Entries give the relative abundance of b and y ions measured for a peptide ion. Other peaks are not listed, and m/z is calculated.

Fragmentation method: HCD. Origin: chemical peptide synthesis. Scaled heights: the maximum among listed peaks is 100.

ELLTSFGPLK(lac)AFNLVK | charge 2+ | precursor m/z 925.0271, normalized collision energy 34
147.113 18 y1
243.134 100 b2
246.181 13 y2
356.218 20 b3
359.265 7 y3
473.308 21 y4
551.337 10 y9++
579.848 6 y10++
615.342 5 b11++
620.377 30 y5
691.414 44 y6
748.388 3 b7
891.530 25 y7
1004.614 7 y8
1101.667 50 y9
1158.688 83 y10
1305.757 30 y11
1392.789 30 y12
1493.836 22 y13
1606.920 4 y14

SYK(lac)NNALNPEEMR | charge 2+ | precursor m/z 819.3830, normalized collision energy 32
175.119 42 y1
306.159 26 y2
432.217 1 b7++
435.202 14 y3
451.219 31 b3
564.245 14 y4
565.262 15 b4
661.297 100 y5
679.305 1 b5
732.327 10 b12++
750.342 13 b6
775.340 63 y6
775.867 1 y12++
888.424 63 y7
959.461 53 y8
977.469 1 b8
1073.504 42 y9
1074.521 13 b9
1187.547 74 y10
1387.663 9 y11

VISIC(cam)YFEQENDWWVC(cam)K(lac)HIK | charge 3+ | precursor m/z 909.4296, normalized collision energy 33
147.113 60 y1
213.160 100 b2
260.197 45 y2
300.192 52 b3
397.256 68 y3
597.372 40 y4

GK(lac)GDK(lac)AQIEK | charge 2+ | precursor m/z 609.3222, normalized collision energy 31
147.113 42 y1
258.145 46 b2
276.155 15 y2
315.166 10 b3
389.239 22 y3
415.206 1 b7++
430.193 7 b4
452.243 4 y7++
517.298 11 y4
580.812 11 y9++
588.335 19 y5
630.309 1 b5
701.346 1 b6
788.451 18 y6
829.405 1 b7
903.478 19 y7
942.489 2 b8
960.500 100 y8
1071.532 1 b9

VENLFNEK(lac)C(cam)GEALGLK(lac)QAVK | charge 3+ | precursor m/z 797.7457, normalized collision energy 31
147.113 58 y1
159.113 3 y3++
229.118 35 b2
246.181 42 y2
317.218 16 y3
323.200 3 y5++
343.161 44 b3
379.742 14 y6++
408.253 12 y7++
445.277 58 y4
456.245 27 b4
464.795 4 y8++
523.761 10 b8++
603.314 39 b5
632.287 2 b10++
645.393 70 y5
717.357 6 b6
758.477 22 y6
815.499 100 y7
846.399 35 b7
873.922 11 b15++
894.962 2 y15++
928.583 43 y8
999.620 18 y9
1025.038 4 y17++
1046.515 10 b8
1123.062 22 b19++
1128.662 11 y10
1185.684 26 y11
1263.567 12 b10
1463.647 2 b12

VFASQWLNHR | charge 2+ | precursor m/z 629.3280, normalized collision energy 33
175.119 100 y1
247.144 14 b2
312.178 4 y2
426.221 7 y3
470.741 4 y7++
539.305 8 y4
719.351 3 b6
725.384 12 y5
853.443 5 y6
940.475 10 y7
946.478 25 b8
1011.512 20 y8
1158.580 4 y9

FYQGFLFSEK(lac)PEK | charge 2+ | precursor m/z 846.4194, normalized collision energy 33
147.113 15 y1
276.155 5 y2
311.139 19 b2
373.208 100 y3
439.198 8 b3
496.219 7 b4
573.324 40 y4
643.287 3 b5
702.367 11 y5
789.399 55 y6
936.467 62 y7
1049.551 43 y8
1196.620 17 y9
1253.641 62 y10
1381.700 14 y11

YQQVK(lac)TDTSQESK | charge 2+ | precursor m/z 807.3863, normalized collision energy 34
147.113 85 y1
234.145 22 y2
292.129 76 b2
340.167 19 y6++
363.187 11 y3
420.188 34 b3
519.256 9 b4
578.278 20 y5
679.326 27 y6
794.353 46 y7
895.400 87 y8
1095.516 100 y9
1194.585 42 y10
1322.643 17 y11

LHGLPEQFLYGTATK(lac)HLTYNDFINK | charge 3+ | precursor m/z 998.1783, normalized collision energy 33
147.113 12 y1
251.150 72 b2
261.156 35 y2
261.158 35 y4++
308.172 100 b3
374.240 9 y3
421.256 25 b4
457.224 2 y7++
461.743 3 b8++
521.308 11 y4
632.820 3 y10++
636.335 4 y5
647.351 4 b6
750.378 8 y6
775.410 6 b7
913.441 7 y7
922.478 12 b8
1014.489 15 y8
1035.562 7 b9
1036.028 3 y17++
1127.573 12 y9
1198.625 5 b10
1236.613 4 b21++
1264.632 12 y10
1286.640 12 y21++
1371.692 3 y23++
1427.732 5 b13
1464.748 3 y11
1565.796 5 y12
1636.833 3 y13
1728.896 4 b15
1794.902 9 y15
1957.965 5 y16

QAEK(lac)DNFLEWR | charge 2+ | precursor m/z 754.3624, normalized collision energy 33
175.119 87 y1
200.103 20 b2
329.146 13 b3
361.198 100 y2
490.235 40 y7++
490.241 40 y3
529.262 4 b4
603.325 36 y4
654.815 5 y9++
750.393 34 y5
864.436 60 y6
979.463 76 y7
1179.579 35 y8
1308.622 51 y9
1379.659 10 y10

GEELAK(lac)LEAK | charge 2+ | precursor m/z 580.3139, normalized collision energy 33
147.113 38 y1
187.071 100 b2
218.150 26 y2
316.114 45 b3
347.193 21 y3
366.219 7 y6++
422.761 3 y7++
429.198 4 b4
460.277 41 y4
660.393 48 y5
731.430 100 y6
844.514 52 y7
973.556 32 y8

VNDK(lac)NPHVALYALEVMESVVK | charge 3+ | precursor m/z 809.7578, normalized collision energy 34
147.113 100 y1
173.128 45 y3++
214.119 36 b2
246.181 37 y2
329.146 18 b3
345.250 13 y3
432.282 42 y4
439.212 16 b7++
488.746 9 b8++
517.284 44 y9++
524.265 18 b9++
529.262 18 b4
561.324 26 y5
580.807 18 b10++
643.305 17 b5
692.365 62 y6
844.458 11 y15++
877.416 25 b7
892.984 14 y16++
920.476 85 y8
976.485 18 b8
1033.560 54 y9
1047.522 33 b9
1104.597 45 y10
1107.577 8 y19++
1160.606 36 b10
1164.599 12 y20++
1267.660 22 y11
1323.669 15 b11
1380.744 15 y12
1394.706 29 b12
1451.781 37 y13
1550.850 14 y14

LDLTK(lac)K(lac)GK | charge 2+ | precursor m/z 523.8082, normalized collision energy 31
147.113 93 y1
204.134 18 y2
229.118 70 b2
342.202 19 b3
404.250 40 y3
409.753 14 y6++
450.755 1 b7++
467.266 4 y7++
604.366 49 y4
643.366 12 b5
705.414 100 y5
818.498 83 y6
843.482 1 b6
933.525 51 y7